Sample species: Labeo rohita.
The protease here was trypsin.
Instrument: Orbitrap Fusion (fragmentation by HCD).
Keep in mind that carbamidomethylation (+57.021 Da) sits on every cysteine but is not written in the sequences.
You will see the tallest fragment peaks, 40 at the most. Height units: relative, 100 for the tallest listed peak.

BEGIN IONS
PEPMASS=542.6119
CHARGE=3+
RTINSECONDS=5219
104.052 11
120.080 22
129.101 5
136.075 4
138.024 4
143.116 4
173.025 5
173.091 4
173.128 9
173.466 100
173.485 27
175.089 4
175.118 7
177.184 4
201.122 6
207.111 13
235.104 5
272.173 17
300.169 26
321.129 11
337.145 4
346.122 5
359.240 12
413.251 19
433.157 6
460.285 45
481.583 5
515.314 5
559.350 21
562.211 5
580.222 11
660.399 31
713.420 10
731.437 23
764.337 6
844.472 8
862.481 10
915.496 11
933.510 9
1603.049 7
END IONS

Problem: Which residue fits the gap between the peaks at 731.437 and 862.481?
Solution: Spacing 131.044 -> methionine (M), residue mass 131.040.

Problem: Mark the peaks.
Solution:
mz,ion
104.05,imm(M)
120.08,imm(F)
173.09,int(AT)
173.13,int(TV-CO)
175.12,y1
201.12,int(TV)
207.11,a2
235.10,b2
346.12,int(SEE)
359.24,y3
433.16,int(SSEE)
460.29,y4
559.35,y5
562.21,b5-H2O
580.22,b5
660.40,y6
713.42,y7-H2O
731.44,y7
764.34,b7
844.47,y8-H2O
862.48,y8
915.50,y9-H2O
933.51,y9

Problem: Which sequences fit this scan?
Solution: FSSEEIAMATVTALR
How sure: secure, 99%

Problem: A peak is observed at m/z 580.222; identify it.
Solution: That peak, m/z 580.222, is b5: the first 5 residues (FSSEE), charge 1+.